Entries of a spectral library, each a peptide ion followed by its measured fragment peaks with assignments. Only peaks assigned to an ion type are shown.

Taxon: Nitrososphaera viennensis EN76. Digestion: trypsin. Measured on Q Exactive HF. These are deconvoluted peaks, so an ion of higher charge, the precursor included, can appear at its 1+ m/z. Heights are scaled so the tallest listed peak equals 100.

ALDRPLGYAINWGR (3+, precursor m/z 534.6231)
136.076	46	Imm-Y
157.133	41	a2
158.092	4	y1-NH3
159.092	5	Imm-W
175.119	13	y1
183.149	6	int PL-CO
185.128	12	b2
211.144	4	int PL
228.134	4	int IN
232.140	13	y2
272.136	5	int DR
401.192	4	y3-NH3
418.219	28	y3
456.255	10	b4
479.261	5	b9++
515.235	14	y4-NH3
532.262	100	y4
628.320	5	y5-NH3
638.398	10	a6
645.346	58	y5
666.393	6	b6
695.421	5	a7
716.383	38	y6
723.414	51	b7
858.481	52	a8
886.477	61	b8
929.520	38	a9
936.468	6	y8
957.514	72	b9
1042.602	4	a10
1070.597	4	b10
1146.599	6	y10
1285.678	4	y11-NH3
1302.703	22	y11
1400.706	7	y12-NH3
1417.732	74	y12
1530.816	19	y13
ID confidence: 0.99

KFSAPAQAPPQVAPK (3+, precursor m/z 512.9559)
129.102	12	y1-H2O
130.086	4	y1-NH3
147.113	8	y1
244.165	7	y2
297.155	8	int PAQ
320.194	4	y6++
323.171	4	int PPQ
325.186	3	int PQV
365.697	3	b7++
368.193	4	int APAQ
396.224	6	int PQVA
414.271	3	y4
422.240	6	int PPQV
434.239	25	b4
493.277	18	int PPQVA
531.292	19	b5
602.329	36	b6
639.382	26	y6
730.387	16	b7
736.434	100	y7
801.424	9	b8
807.468	9	y8
ID confidence: 0.99

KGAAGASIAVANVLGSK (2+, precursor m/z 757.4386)
129.102	8	y1-H2O
130.086	2	y1-NH3
147.113	3	y1
186.124	1	b2
234.145	3	y2
257.161	2	b3
291.166	10	y3
328.198	3	b4
385.219	2	b5
404.250	9	y4
456.255	5	b6
503.323	1	y5
543.288	1	b7
617.362	2	y6
628.377	1	a8
656.371	4	b8
688.398	5	y7
727.409	3	b9
787.467	3	y8
826.477	6	b10
858.504	8	y9
897.516	6	b11
971.587	3	y10
1011.556	8	b12
1058.622	8	y11
1110.627	8	b13
1129.654	1	y12
1186.678	6	y13
1223.706	2	b14
1257.714	2	y14
1385.776	3	y16
1513.869	100	prec
ID confidence: 0.99

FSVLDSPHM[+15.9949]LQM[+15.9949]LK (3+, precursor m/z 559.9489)
120.081	100	Imm-F
129.102	12	y1-H2O
130.086	5	y1-NH3
147.112	8	y1
207.113	33	a2
217.097	8	b2-H2O
235.107	18	b2
260.197	3	y2
316.165	9	b3-H2O
535.290	3	y4
648.375	4	y5
731.413	7	y6-CH4SO
795.410	4	y6
868.470	16	y7-CH4SO
932.469	19	y7
965.522	25	y8-CH4SO
1029.522	27	y8
1052.553	10	y9-CH4SO
1116.552	13	y9
1167.582	22	y10-CH4SO
1231.580	21	y10
1280.666	23	y11-CH4SO
1344.662	26	y11
1379.734	15	y12-CH4SO
1443.734	8	y12
1466.765	18	y13-CH4SO
1530.762	11	y13
ID confidence: 0.99